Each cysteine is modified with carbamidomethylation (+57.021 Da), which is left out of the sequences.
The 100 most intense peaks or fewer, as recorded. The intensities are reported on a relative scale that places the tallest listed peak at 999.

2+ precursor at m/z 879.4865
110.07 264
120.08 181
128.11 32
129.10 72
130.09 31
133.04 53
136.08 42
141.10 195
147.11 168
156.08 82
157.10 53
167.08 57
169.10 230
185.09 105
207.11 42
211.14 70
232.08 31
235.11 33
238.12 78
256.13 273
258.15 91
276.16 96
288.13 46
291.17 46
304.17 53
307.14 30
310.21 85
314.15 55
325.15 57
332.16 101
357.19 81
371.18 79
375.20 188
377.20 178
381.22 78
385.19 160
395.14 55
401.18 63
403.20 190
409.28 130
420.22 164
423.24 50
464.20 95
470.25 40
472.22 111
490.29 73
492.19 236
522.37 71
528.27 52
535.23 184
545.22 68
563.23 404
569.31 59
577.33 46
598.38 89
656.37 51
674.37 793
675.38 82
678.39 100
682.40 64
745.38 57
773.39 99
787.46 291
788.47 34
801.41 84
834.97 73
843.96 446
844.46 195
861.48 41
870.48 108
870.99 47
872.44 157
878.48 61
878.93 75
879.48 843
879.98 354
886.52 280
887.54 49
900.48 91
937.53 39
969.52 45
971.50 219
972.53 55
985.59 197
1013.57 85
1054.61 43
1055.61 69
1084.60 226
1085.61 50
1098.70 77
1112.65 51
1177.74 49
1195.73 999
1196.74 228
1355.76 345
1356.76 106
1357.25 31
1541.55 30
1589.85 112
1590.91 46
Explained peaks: [(147.11, "y1 +K"), (276.16, "y2 +E"), (377.20, "y3 +T"), (490.29, "y4 +L"), (674.37, "y6 +PS"), (787.46, "y7 +L"), (886.52, "y8 +V"), (985.59, "y9 +V"), (1195.73, "y11 +PL"), (1355.76, "y12 +C"), (1589.85, "y14 +SF"), (843.96, "y15++ +P"), (169.10, "b2 +AP"), (256.13, "b3 +S"), (403.20, "b4 +F"), (563.23, "b5 +C"), (872.44, "b8 +PLV"), (971.50, "b9 +V"), (1084.60, "b10 +L"), (129.10, "y1-H2O"), (130.09, "y1-NH3"), (258.15, "y2-H2O"), (238.12, "b3-H2O"), (385.19, "b4-H2O"), (545.22, "b5-H2O"), (141.10, "a2"), (375.20, "a4"), (535.23, "a5"), (870.48, "p-H2O++"), (879.48, "p++"), (157.10, "internal PS-CO"), (167.08, "internal PS-H2O"), (185.09, "internal PS"), (207.11, "internal SF-CO"), (211.14, "internal PL"), (235.11, "internal SF"), (310.21, "internal PLV"), (314.15, "internal PSF-H2O"), (332.16, "internal PSF"), (371.18, "internal CPL"), (395.14, "internal SFC"), (409.28, "internal PLVV"), (492.19, "internal PSFC"), (120.08, "imm F"), (133.04, "imm C(cam)"), (675.38, "y6 isotope"), (788.47, "y7 isotope"), (844.46, "y15++ isotope"), (879.98, "p++ isotope"), (1196.74, "y11 isotope"), (1356.76, "y12 isotope")]
Proposed peptide: APSFCPLVVLPSLTEK
P(correct): 90%
Close rivals: n/a
Monoisotopic mass: 1756.9433 Da
Error: +8.6 ppm
Protein: Thyroglobulin (TG, P01266)
Residues: 2072-2087
Protein's organism: Homo sapiens
Order not shown by the fragments: P6-L7, P11-S12

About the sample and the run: The sample comes from Homo sapiens. Acquired with HCD fragmentation.